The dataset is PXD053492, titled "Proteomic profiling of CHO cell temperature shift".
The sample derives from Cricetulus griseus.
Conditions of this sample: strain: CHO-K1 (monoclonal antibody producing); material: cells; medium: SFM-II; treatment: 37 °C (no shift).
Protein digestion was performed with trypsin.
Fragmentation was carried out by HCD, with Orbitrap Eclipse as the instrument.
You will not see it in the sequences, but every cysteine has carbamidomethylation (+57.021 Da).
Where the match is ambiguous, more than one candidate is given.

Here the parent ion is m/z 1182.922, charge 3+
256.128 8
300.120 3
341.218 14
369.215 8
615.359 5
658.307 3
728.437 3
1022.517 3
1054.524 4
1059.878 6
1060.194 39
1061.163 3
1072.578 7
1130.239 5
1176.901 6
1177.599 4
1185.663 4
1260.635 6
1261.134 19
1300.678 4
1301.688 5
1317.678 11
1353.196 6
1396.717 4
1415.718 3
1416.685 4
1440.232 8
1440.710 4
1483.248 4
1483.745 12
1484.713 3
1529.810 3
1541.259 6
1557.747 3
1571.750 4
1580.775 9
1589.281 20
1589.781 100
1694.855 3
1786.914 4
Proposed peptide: unassigned